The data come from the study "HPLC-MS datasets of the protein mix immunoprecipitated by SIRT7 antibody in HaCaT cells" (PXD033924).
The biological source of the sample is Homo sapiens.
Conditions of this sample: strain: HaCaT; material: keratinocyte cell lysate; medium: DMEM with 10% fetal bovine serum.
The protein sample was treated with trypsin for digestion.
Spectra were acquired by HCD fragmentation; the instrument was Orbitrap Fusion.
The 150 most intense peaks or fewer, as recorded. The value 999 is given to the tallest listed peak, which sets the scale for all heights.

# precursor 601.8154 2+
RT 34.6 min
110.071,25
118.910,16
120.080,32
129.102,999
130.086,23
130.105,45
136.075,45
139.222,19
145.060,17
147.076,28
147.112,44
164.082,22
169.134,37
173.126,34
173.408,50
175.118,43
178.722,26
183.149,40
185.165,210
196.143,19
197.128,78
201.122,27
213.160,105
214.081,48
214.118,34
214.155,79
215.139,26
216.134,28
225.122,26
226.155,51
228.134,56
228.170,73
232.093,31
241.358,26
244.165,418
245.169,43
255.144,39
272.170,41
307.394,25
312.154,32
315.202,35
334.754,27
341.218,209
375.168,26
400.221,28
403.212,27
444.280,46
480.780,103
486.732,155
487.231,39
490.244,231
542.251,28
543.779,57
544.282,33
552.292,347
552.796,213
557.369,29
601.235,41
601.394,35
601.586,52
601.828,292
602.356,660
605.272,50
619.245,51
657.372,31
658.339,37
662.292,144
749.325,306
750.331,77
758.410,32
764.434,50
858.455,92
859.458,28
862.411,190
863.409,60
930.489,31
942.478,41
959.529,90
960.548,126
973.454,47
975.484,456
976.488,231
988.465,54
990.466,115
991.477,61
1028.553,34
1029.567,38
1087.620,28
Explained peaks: 175.118 = y1 | 272.170 = y2 | 403.212 = y3 | 490.244 = y4 | 605.272 = y5 | 662.292 = y6 | 749.325 = y7 | 375.168 = y7++ | 862.411 = y8 | 990.466 = y9 | 213.160 = b2 | 341.218 = b3 | 255.144 = y2-NH3 | 486.732 = y9-H2O++ | 185.165 = a2 | 487.231 = y9-H2O++ M+1 | 750.331 = y7 M+1 | 863.409 = y8 M+1 | 991.477 = y9 M+1
Interpretation: IVQISGN[Deamidated]SMPR
P(correct): 0.99
Formula: C50H87N15O17S
Calculated monoisotopic mass: 1201.6125 Da
Bond coverage: 9 of 10
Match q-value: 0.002
From protein: SAFB-like transcription modulator (SLTM, Q9NWH9)
Position in protein: 1007-1017
Taxon: Homo sapiens
Neutral mass: 1201.616 Da